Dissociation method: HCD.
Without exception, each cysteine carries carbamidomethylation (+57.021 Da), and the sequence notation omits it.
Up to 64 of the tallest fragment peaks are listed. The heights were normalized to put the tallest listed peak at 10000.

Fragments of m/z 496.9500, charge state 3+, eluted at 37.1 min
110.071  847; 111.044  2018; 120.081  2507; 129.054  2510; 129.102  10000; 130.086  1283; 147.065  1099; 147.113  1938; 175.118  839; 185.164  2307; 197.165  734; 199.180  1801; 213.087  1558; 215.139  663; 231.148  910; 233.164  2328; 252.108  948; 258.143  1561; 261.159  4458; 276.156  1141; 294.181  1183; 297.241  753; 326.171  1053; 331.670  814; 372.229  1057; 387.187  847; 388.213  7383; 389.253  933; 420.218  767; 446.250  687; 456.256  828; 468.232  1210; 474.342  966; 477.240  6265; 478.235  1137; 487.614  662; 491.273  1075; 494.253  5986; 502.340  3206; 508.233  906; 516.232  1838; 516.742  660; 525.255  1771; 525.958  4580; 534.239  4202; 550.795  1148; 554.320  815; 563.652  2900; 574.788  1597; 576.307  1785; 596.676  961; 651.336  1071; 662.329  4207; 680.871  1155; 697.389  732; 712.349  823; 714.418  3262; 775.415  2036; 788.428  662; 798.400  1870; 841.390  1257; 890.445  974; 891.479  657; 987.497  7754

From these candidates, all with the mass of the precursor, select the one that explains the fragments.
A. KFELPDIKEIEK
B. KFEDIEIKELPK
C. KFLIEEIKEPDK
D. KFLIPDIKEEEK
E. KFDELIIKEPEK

Answer: D
Ion matches (b and y): 4 for A, 2 for B, 7 for C, 15 for D and 3 for E.

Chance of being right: 99%
Fragment matches: 120.081 imm. F, 129.102 y1-H2O, 130.086 y1-NH3, 147.113 y1, 213.087 internal PD, 233.164 internal FL-CO, 258.143 y2-H2O, 261.159 internal FL, 276.156 y2, 326.171 internal IPD, 331.670 y5^2, 372.229 b3-NH3, 387.187 y3-H2O, 388.213 y6^2, 389.253 b3, 474.342 a4, 491.273 p-NH3^3, 494.253 y8^2, 502.340 b4, 516.232 y4-H2O, 534.239 y4, 550.795 y9^2, 662.329 y5, 680.871 y11^2, 697.389 b6-NH3, 712.349 internal PDIKEE, 714.418 b6, 775.415 y6, 890.445 y7, 987.497 y8